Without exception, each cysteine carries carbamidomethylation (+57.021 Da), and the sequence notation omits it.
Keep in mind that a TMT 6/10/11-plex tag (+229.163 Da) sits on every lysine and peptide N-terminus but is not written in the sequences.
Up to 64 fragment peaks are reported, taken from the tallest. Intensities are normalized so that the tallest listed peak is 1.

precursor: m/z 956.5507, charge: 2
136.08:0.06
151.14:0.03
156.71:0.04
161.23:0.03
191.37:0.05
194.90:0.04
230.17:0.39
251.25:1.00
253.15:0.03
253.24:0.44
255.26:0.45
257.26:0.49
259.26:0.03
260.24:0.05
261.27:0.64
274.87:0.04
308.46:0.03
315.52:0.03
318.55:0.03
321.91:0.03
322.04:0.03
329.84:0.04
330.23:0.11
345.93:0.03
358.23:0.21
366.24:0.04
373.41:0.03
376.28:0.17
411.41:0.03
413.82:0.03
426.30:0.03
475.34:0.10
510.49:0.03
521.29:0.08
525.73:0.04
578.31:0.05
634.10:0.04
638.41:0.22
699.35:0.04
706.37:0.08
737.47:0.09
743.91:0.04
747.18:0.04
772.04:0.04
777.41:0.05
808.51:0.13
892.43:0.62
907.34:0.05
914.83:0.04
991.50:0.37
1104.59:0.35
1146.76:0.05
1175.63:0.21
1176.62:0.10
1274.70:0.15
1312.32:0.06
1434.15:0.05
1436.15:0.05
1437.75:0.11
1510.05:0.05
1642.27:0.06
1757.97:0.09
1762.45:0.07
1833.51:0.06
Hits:
* QYGQADVLAVYVK	secure, 99%
Modifications: only the fixed ones | Cleavages seen: 12 of 12 | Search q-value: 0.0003 | Protein match: Uncharacterized protein (MGAL_10B057428, A0A8B6DPA5) | Species: Mytilus galloprovincialis | Measured neutral mass: 1911.087 Da | Order taken from the database: none
Peaks accounted for: 376.28 y1, 475.34 y2, 638.41 y3, 737.47 y4, 808.51 y5, 358.23 b1, 521.29 b2, 578.31 b3, 706.37 b4, 777.41 b5, 892.43 b6, 991.50 b7, 1104.59 b8, 1175.63 b9, 1274.70 b10, 1437.75 b11, 330.23 a1, 136.08 immonium Y, 230.17 whole tag

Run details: Sample: Mytilus galloprovincialis. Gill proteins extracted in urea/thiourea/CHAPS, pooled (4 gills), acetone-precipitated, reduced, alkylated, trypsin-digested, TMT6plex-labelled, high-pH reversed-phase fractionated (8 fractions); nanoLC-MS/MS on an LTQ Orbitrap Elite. Experimental condition: run type: fraction series; material: gills; mixed conditions: control, solvent control (acetone) and TDCPP 10 µg/L at 7 and 28 days; extract: high pH reversed-phase peptide fraction; fraction: fraction 5. Protease used: trypsin. Recorded on LTQ Orbitrap Elite.